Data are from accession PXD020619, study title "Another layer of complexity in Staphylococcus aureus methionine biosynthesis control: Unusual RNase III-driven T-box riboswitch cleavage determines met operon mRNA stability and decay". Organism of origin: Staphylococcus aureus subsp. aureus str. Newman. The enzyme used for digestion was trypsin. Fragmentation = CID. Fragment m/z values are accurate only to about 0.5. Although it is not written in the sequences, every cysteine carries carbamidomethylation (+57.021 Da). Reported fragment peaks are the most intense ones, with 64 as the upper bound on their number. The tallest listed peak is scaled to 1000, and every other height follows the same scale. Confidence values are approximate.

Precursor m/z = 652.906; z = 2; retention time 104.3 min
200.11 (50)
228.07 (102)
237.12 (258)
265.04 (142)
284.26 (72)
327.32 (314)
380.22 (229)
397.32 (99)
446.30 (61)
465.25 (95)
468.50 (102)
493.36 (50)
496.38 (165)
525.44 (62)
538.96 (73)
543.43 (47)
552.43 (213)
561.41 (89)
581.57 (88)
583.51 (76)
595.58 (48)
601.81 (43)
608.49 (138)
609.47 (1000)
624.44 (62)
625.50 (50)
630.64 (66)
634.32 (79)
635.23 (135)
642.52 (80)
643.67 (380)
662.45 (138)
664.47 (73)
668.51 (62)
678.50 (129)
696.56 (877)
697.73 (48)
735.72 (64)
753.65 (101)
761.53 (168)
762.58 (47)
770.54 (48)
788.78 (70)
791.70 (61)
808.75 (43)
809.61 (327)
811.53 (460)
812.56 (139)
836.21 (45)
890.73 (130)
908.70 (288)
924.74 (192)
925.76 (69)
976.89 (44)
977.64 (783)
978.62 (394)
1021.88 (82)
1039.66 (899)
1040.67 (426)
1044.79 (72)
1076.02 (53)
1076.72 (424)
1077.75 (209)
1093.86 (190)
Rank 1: GLLIVLSGPSGVGK[Label:13C(6)15N(2)], 99%
Calculated monoisotopic mass: 1303.7955 Da
Explained intensity: 38%
Organism: Staphylococcus aureus
Precursor neutral mass: 1303.797 Da
Order not shown by the fragments: L6-G8, P9-V12, G13-K14
Peak labels:
| m/z | ion |
|---|---|
| 552.43 | y6 |
| 809.61 | y9 |
| 908.70 | y10 |
| 1021.88 | y11 |
| 624.44 | y13++ |
| 284.26 | b3 |
| 397.32 | b4 |
| 496.38 | b5 |
| 753.65 | b8 |
| 1093.86 | b12 |
| 791.70 | y9-H2O |
| 735.72 | b8-H2O |
| 976.89 | b11-H2O |
| 468.50 | a5 |
| 581.57 | a6 |
| 668.51 | a7 |
| 609.47 | y7 or b6 |
| 678.50 | b7-H2O or y8-H2O |
| 696.56 | y8 or b7 |
| 643.67 | precursor-H2O++ |